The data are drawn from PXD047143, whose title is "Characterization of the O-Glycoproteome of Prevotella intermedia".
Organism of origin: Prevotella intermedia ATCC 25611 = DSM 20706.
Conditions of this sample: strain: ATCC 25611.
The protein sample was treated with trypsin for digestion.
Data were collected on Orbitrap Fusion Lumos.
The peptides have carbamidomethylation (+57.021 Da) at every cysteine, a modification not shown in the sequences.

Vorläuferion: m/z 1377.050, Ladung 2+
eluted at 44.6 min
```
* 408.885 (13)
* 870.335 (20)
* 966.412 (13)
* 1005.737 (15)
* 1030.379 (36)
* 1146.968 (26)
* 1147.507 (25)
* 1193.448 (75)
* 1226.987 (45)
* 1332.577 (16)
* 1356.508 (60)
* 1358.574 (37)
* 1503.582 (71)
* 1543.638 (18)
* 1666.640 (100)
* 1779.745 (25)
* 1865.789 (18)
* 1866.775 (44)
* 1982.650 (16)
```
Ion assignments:
ion	m/z
y8	870.34
y9	1030.38
y10	1193.45
y11	1356.51
y12	1503.58
y13	1666.64
y14	1779.75
y15	1866.78
y19 2+	1146.97
y20 2+	1226.99
b12-NH3	1543.64
Sequence: WNCPSNQSIYFYYCGGYDEDSK (confidence 0.90)
Modifications: only the fixed ones
Formula: C122H161N29O41S2
Bonds covered: 10 of 21
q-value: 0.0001
Measured neutral mass: 2752.085 Da
Residues the ladder does not order: W1-N2, P4-Q7, G15-K22